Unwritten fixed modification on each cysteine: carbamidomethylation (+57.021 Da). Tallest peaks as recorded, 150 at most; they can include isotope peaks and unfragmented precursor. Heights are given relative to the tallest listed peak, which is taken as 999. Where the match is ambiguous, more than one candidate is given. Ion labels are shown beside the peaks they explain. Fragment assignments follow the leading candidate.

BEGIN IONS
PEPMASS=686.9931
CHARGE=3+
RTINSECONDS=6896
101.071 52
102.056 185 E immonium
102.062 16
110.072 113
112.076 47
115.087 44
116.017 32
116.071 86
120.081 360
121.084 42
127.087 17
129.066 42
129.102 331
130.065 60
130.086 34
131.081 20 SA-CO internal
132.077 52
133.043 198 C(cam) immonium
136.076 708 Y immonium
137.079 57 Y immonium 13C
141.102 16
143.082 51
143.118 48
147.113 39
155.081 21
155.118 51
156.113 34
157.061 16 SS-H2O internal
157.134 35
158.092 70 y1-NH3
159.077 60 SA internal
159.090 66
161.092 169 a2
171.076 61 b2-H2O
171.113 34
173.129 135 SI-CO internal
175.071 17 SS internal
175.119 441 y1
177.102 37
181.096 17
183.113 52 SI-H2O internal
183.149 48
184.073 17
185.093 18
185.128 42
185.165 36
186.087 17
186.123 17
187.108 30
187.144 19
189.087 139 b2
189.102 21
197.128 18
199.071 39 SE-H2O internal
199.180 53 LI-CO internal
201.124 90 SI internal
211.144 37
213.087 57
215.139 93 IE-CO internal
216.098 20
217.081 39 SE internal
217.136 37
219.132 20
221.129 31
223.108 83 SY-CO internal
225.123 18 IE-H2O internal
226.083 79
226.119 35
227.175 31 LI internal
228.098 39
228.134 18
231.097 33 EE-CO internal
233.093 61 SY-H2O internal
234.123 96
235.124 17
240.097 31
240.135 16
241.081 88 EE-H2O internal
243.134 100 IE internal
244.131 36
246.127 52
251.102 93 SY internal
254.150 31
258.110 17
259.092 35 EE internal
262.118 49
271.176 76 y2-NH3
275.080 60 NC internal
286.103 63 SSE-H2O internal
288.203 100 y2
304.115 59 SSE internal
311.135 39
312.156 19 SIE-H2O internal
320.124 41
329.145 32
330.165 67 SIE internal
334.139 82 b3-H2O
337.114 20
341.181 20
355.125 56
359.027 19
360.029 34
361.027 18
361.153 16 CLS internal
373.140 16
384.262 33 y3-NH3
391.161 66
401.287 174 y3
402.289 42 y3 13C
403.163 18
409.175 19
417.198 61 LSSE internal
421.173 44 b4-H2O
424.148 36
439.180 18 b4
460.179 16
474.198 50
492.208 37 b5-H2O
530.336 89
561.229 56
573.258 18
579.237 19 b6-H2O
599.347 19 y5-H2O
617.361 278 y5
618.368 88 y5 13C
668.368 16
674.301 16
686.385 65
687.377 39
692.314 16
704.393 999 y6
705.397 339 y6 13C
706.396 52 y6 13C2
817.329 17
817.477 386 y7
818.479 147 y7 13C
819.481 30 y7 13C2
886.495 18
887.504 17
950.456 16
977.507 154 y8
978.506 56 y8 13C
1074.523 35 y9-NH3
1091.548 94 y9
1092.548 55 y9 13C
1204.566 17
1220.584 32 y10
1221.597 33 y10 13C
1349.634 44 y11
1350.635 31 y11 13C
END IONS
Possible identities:
1. TSYSASIEENCLSSELIR | high, 99%
PTMs: only the fixed ones; Chemical formula: C85H139N23O34S; Monoisotopic mass: 2057.9575 Da; Precursor error: -0.0 ppm; Explained intensity: 66%; Bonds covered: 12 of 17; Protein: Desmoglein-4 (DSG4, Q86SJ6); Protein positions: 272-289; Protein's organism: Homo sapiens; Precursor neutral mass: 2057.957 Da; Order not fixed by the main ion series: T1-S2, Y3-S4, A5-I7, S14-E15

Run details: Sample: Homo sapiens. enzyme=trypsin. Frag. method: HCD.